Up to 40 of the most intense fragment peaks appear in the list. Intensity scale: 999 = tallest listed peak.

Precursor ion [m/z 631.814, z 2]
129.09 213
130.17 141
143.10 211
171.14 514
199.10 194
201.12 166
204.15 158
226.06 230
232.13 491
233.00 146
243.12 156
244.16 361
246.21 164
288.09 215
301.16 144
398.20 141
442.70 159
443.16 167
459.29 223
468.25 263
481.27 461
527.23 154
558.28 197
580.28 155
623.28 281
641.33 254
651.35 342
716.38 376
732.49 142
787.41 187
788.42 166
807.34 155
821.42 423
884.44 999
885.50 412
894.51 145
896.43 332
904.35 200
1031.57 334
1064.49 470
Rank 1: AC[+57.0215]FPAGTVSGAPK (prob. 0.99)
Modified residues: carbamidomethylation on C2; Elemental formula: C55H87N15O17S; Cleavages seen: 7 of 12; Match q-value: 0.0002; Organism: Trichodesmium erythraeum; Precursor neutral mass: 1261.613 Da
Explained peaks:
* 129.09 = y1-H2O
* 204.15 = a2
* 226.06 = y2-H2O
* 232.13 = b2
* 244.16 = y2
* 442.70 = y10²⁺
* 459.29 = y5
* 558.28 = y6
* 641.33 = y7-H2O
* 716.38 = y8
* 787.41 = y9
* 884.44 = y10
* 885.50 = y10 13C
* 1031.57 = y11

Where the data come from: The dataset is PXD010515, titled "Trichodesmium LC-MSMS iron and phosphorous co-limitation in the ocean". The sample under study is from Trichodesmium erythraeum IMS101. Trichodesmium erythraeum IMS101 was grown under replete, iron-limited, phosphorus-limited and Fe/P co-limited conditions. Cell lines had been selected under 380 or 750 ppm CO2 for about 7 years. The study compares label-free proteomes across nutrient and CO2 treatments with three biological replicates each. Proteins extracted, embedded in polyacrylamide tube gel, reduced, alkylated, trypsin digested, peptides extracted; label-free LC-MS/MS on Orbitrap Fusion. The sample: strain: IMS101. The digest was prepared with trypsin. Instrument of acquisition: Orbitrap Fusion. MS2 resolution: low (0.5 m/z tolerance).